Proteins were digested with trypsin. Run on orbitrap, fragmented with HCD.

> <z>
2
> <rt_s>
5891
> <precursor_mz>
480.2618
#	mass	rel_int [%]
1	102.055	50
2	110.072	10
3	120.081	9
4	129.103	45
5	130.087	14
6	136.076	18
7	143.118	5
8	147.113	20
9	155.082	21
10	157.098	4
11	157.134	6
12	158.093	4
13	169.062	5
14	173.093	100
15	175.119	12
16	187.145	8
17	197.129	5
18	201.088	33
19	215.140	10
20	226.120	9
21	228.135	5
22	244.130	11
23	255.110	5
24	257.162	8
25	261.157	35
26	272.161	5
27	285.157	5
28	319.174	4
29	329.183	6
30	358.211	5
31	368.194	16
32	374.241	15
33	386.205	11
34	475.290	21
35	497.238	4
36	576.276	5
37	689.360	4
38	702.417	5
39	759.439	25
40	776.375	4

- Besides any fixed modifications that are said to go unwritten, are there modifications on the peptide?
  No, nothing to report.

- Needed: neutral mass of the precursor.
  A neutral mass of 958.509 Da follows from (m/z − 1.00728) × 2.

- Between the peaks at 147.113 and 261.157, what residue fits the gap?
  The observed gap, 114.044, agrees with the residue mass of asparagine (N), 114.043.

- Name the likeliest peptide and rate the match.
  AEGGGLTLNK
Certainty: very strong, 99%
Runners-up: none close

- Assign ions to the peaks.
  102.055 is imm E; 129.103 is y1-18; 130.087 is y1-17; 147.113 is y1; 173.093 is a2; 187.145 is internal LT-28; 197.129 is internal LT-18; 201.088 is b2; 215.140 is internal LT; 228.135 is internal LN; 244.130 is y2-17; 261.157 is y2; 272.161 is internal GLT; 285.157 is internal GGGL; 329.183 is internal TLN; 374.241 is y3; 475.290 is y4; 702.417 is y7; 759.439 is y8